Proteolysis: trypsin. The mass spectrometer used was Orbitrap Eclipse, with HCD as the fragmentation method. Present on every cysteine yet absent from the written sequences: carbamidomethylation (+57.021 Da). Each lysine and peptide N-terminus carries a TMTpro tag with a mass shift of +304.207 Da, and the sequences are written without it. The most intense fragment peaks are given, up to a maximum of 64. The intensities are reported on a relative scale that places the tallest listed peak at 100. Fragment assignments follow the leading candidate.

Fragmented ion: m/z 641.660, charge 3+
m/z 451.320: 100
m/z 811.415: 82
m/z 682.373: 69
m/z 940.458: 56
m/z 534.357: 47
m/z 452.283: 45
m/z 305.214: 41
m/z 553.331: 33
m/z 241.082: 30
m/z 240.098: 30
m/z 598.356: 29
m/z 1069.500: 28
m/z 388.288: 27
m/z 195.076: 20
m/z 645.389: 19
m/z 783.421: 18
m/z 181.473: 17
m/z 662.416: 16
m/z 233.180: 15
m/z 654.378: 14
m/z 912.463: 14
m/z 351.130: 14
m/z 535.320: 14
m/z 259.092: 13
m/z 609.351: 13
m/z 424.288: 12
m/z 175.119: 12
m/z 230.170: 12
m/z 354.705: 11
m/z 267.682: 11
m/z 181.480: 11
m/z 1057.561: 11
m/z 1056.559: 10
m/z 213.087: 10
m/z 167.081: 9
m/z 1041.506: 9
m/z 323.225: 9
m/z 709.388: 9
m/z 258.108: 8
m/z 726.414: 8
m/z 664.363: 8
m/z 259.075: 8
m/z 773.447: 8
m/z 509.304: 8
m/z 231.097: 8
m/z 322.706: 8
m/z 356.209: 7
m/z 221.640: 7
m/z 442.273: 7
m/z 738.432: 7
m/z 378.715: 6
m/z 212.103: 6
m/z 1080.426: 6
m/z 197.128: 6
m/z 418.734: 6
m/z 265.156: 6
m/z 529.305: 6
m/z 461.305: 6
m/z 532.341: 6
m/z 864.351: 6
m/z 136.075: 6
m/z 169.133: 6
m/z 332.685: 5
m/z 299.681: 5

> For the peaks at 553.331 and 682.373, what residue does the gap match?
The step is 129.042; glutamate (E) has residue mass 129.043 and matches it.

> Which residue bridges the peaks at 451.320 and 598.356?
The step is 147.036; methionine (M) with oxidation has residue mass 147.035 and matches it.

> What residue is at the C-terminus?
Lysine, written K.

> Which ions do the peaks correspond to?
internal-TE-H2O 213.087, internal-TE 231.097, internal-EQ-H2O 240.098, internal-EE-H2O 241.082, internal-EQ 258.108, internal-EE 259.092, y2-CH4SO 2+ 267.682, y2 2+ 299.681, whole tag 305.214, a1 424.288, y1 451.320, b1 452.283, y2-CH4SO 534.357, b2-H2O 535.320, b2 553.331, y2 598.356, a3 654.378, y3-CH4SO 662.416, b3-H2O 664.363, b3 682.373, y3-NH3 709.388, y3 726.414, a4 783.421, b4 811.415, a5 912.463, b5 940.458, a6 1041.506, b6 1069.500

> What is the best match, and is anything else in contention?
FTEEEEQQM(+15.99)K
Conf.: near certain

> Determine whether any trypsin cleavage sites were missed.
Zero missed sites.